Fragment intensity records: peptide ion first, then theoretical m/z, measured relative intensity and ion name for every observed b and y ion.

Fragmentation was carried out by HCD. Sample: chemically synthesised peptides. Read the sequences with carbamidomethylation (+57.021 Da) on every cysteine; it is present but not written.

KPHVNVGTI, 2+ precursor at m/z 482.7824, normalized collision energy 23
m=132.102 h=358 = y1
m=226.155 h=474 = b2
m=233.150 h=320 = y2
m=290.171 h=101 = y3
m=338.200 h=45 = b6^2+
m=363.214 h=60 = b3
m=366.711 h=144 = b7^2+
m=389.239 h=35 = y4
m=417.235 h=999 = b8^2+
m=462.282 h=114 = b4
m=503.282 h=51 = y5
m=576.325 h=90 = b5
m=602.351 h=33 = y6
m=675.394 h=304 = b6
m=732.415 h=400 = b7
m=739.410 h=325 = y7
m=833.463 h=524 = b8
m=836.462 h=34 = y8

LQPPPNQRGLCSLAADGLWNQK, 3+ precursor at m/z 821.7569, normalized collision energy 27
m=147.113 h=35 = y1
m=195.111 h=27 = y3^2+
m=242.150 h=362 = b2
m=275.171 h=18 = y2
m=339.203 h=23 = b3
m=389.214 h=43 = y3
m=575.294 h=40 = y4
m=745.399 h=150 = y6
m=860.426 h=32 = y7
m=931.463 h=57 = y8
m=1002.500 h=48 = y9
m=1014.508 h=177 = y18^2+
m=1063.034 h=186 = y19^2+
m=1111.560 h=999 = y20^2+

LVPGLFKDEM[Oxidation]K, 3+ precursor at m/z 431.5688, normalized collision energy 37
m=147.113 h=806 = y1
m=213.160 h=999 = b2
m=294.148 h=944 = y2
m=333.660 h=84 = y5^2+
m=407.194 h=301 = y6^2+
m=423.191 h=278 = y3
m=463.736 h=123 = y7^2+
m=492.247 h=419 = y8^2+
m=538.218 h=917 = y4
m=540.773 h=318 = y9^2+
m=666.313 h=739 = y5
m=813.381 h=622 = y6
m=926.465 h=100 = y7
m=983.487 h=351 = y8

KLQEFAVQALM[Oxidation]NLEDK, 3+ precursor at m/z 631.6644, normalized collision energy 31
m=147.113 h=101 = y1
m=242.186 h=19 = b2
m=250.147 h=8 = b4^2+
m=262.140 h=197 = y2
m=323.682 h=21 = b5^2+
m=359.200 h=85 = b6^2+
m=370.245 h=60 = b3
m=383.176 h=30 = y6^2+
m=391.182 h=110 = y3
m=408.734 h=79 = b7^2+
m=439.718 h=99 = y7^2+
m=472.764 h=58 = b8^2+
m=475.237 h=21 = y8^2+
m=499.287 h=133 = b4
m=504.266 h=86 = y4
m=508.282 h=91 = b9^2+
m=539.266 h=29 = y9^2+
m=564.824 h=12 = b10^2+
m=588.800 h=13 = y10^2+
m=618.309 h=271 = y5
m=646.356 h=215 = b5
m=717.393 h=999 = b6
m=751.905 h=14 = b13^2+
m=765.345 h=447 = y6
m=816.461 h=512 = b7
m=878.429 h=311 = y7
m=944.520 h=132 = b8
m=949.466 h=444 = y8
m=1015.557 h=167 = b9
m=1077.525 h=141 = y9
m=1128.641 h=29 = b10
m=1176.593 h=8 = y10

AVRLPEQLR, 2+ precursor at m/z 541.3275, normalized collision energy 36
m=171.113 h=229 = b2
m=175.119 h=580 = y1
m=269.179 h=29 = b5^2+
m=288.203 h=42 = y2
m=321.682 h=64 = y5^2+
m=327.214 h=334 = b3
m=333.700 h=45 = b6^2+
m=378.224 h=11 = y6^2+
m=397.730 h=76 = b7^2+
m=416.262 h=228 = y3
m=440.298 h=142 = b4
m=456.275 h=103 = y7^2+
m=505.809 h=57 = y8^2+
m=545.304 h=53 = y4
m=642.357 h=999 = y5
m=666.393 h=383 = b6
m=755.441 h=551 = y6
m=794.452 h=387 = b7
m=907.536 h=151 = b8

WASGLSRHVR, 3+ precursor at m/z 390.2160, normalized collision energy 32
m=175.119 h=390 = y1
m=258.124 h=12 = b2
m=274.187 h=46 = y2
m=284.177 h=10 = y4^2+
m=327.693 h=44 = y5^2+
m=384.235 h=27 = y6^2+
m=411.246 h=112 = y3
m=412.746 h=145 = y7^2+
m=456.262 h=453 = y8^2+
m=491.781 h=999 = y9^2+
m=654.379 h=7 = y5

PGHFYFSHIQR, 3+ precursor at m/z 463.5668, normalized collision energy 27
m=155.081 h=328 = b2
m=175.119 h=801 = y1
m=277.164 h=406 = y4^2+
m=292.140 h=337 = b3
m=303.178 h=492 = y2
m=320.680 h=117 = y5^2+
m=394.214 h=263 = y6^2+
m=416.262 h=887 = y3
m=439.209 h=283 = b4
m=475.746 h=612 = y7^2+
m=487.219 h=96 = b8^2+
m=549.280 h=639 = y8^2+
m=553.320 h=518 = y4
m=602.272 h=120 = b5
m=617.809 h=599 = y9^2+
m=640.353 h=460 = y5
m=646.320 h=999 = y10^2+
m=787.421 h=459 = y6
m=950.484 h=318 = y7
m=1097.553 h=158 = y8

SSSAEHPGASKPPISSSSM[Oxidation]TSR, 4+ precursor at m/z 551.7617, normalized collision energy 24
m=175.071 h=214 = b2
m=175.119 h=7 = y1
m=262.103 h=8 = b3
m=299.137 h=12 = y5^2+
m=300.125 h=11 = b6^2+
m=363.199 h=7 = y3
m=386.169 h=8 = y7^2+
m=510.234 h=11 = y4
m=534.753 h=8 = y10^2+
m=535.935 h=98 = y16^3+
m=536.594 h=34 = b17^3+
m=581.621 h=23 = y17^3+
m=583.280 h=36 = y11^2+
m=599.242 h=13 = b6
m=624.635 h=38 = y18^3+
m=648.314 h=151 = y19^3+
m=677.325 h=999 = y20^3+
m=706.336 h=205 = y21^3+
m=754.872 h=9 = y15^2+
m=771.330 h=9 = y7
m=803.399 h=94 = y16^2+
m=804.387 h=19 = b17^2+
m=858.362 h=16 = y8